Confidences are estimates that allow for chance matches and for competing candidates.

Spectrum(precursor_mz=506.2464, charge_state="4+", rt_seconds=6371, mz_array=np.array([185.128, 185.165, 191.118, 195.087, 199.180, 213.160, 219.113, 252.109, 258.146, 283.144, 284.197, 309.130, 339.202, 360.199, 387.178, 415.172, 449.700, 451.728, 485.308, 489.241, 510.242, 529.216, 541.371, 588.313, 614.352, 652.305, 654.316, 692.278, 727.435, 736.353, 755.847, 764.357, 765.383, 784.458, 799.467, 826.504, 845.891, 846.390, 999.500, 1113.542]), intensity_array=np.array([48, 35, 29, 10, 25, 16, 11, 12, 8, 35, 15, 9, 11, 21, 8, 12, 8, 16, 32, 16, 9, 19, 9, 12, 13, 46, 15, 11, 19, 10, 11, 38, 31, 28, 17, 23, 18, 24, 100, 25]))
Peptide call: LAFYGYGHNPHLYEGQR
Confidence: secure, 99%
Formula: C94H128N26O25
Mass error: +1.0 ppm
Cleavages seen: 11 of 16
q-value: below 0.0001
Protein: Coproporphyrinogen-III oxidase (hemN, Q8KFF5)
Peak labels: 360.199 = y3 +GQR, 489.241 = y4 +E, 652.305 = y5 +Y, 765.383 = y6 +L, 451.728 = y7^2 +H, 999.500 = y8 +P, 1113.542 = y9 +N, 654.316 = y11^2 +GH, 764.357 = y13^2 +GY, 845.891 = y14^2 +Y, 185.128 = b2 +LA, 755.847 = y13-NH3^2, 191.118 = int(AF-CO), 195.087 = int(GH), 219.113 = int(AF), 252.109 = int(HN), 309.130 = int(GHN), 415.172 = int(GYGH), 846.390 = y14^2 isotope

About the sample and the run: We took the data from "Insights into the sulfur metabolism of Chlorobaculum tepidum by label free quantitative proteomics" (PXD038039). In terms of species, the sample is from Chlorobaculum tepidum TLS. The enzyme used for digestion was trypsin. The experiment used HCD for fragmentation.